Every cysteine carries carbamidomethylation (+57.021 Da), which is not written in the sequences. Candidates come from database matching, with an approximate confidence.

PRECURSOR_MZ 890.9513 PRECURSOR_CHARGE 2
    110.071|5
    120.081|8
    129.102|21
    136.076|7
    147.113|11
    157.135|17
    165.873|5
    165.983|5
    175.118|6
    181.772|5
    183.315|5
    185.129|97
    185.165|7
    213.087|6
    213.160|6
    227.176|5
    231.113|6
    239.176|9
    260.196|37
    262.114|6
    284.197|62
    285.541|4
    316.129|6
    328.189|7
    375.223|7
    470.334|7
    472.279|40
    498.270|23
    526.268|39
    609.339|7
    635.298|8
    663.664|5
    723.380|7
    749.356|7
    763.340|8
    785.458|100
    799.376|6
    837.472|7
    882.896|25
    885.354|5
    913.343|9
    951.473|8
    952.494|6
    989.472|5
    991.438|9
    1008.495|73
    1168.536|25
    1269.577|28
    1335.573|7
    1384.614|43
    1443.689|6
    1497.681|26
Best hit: IAVLDTGCDINHPDLK, almost certain
Modified residues: only the fixed ones; Formula: C76H125N21O26S; Error: +3.1 ppm; Intensity explained: 54%; Cleavages seen: 12 of 15; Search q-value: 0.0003; Protein match: S8 family peptidase (PV946_09805, A0AAP3YES9); Protein positions: 46-61; Stretches of unproven order: I1-A2, G7-C8, D9-I10
Fragment ions: 110.071 = immonium H, 129.102 = y1-18, 147.113 = y1, 157.135 = a2, 185.129 = b2, 185.165 = internal VL-28, 213.087 = internal PD, 213.160 = internal VL, 260.196 = y2, 284.197 = b3, 328.189 = internal VLD, 375.223 = y3, 472.279 = y4, 609.339 = y5, 635.298 = y11^2+, 723.380 = y6, 749.356 = y13^2+, 951.473 = y8, 1168.536 = y10, 1269.577 = y11, 1384.614 = y12, 1497.681 = y13

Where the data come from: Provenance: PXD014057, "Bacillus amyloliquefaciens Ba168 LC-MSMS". Taxonomy: Bacillus amyloliquefaciens. Shotgun proteomic profiling of the secreted proteins of the biocontrol strain Bacillus amyloliquefaciens Ba168 to identify antimicrobial proteins active against apple blue mold (Penicillium expansum). A single culture supernatant protein sample was analysed; no comparative groups. Culture supernatant proteins precipitated with ammonium sulfate, FASP digestion with trypsin, C18 desalting; nanoLC-MS/MS on C18 (60 min gradient) with Q Exactive, positive mode, data-dependent top10 HCD. The sample: strain: Ba168 (CGMCC 6462); material: culture supernatant proteins; medium: inorganic nitrogen medium (glucose, ammonium sulfate); time: 72 h; extract: ammonium sulfate precipitate, tryptic digest. Cleaved with trypsin. Instrument for these spectra: Q Exactive.